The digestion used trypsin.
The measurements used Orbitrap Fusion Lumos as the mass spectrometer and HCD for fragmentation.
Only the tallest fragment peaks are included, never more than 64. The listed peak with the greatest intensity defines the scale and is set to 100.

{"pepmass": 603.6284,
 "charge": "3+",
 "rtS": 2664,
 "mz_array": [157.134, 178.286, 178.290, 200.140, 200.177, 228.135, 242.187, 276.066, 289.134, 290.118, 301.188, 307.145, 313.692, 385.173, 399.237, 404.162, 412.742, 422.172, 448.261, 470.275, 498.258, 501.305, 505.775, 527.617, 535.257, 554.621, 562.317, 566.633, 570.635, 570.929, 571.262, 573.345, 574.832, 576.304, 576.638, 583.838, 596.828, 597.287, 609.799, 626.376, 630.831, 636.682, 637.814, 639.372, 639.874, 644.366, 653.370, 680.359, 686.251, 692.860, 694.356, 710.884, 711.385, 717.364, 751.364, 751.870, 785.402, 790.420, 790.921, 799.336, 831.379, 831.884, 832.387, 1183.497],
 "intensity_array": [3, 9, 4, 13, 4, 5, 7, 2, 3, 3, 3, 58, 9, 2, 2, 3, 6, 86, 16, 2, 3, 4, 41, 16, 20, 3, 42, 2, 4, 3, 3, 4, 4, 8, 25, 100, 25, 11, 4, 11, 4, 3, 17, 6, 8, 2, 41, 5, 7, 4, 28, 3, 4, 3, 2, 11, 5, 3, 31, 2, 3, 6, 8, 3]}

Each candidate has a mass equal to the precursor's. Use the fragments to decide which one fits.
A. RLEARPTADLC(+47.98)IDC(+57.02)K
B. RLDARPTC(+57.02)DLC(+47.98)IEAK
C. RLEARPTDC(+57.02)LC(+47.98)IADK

The answer is A, RLEARPTADLC(+47.98)IDC(+57.02)K.

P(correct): 90%
Assigned peaks:
- 276.066: DC(+57.02) internal
- 289.134: y_2-18
- 290.118: y_2-17
- 307.145: y_2
- 313.692: b_5(2+)
- 385.173: PTAD internal
- 399.237: b_3
- 404.162: y_3-18
- 412.742: b_7(2+)
- 422.172: y_3
- 448.261: b_8(2+)
- 470.275: b_4
- 498.258: PTADL internal
- 505.775: b_9(2+)
- 535.257: y_4
- 562.317: b_10(2+)
- 626.376: b_5
- 637.814: b_11(2+)
- 686.251: y_5
- 694.356: b_12(2+)
- 751.870: b_13(2+)
- 799.336: y_6
- 831.884: b_14(2+)
- 832.387: b_14(2+) iso1
- 1183.497: y_10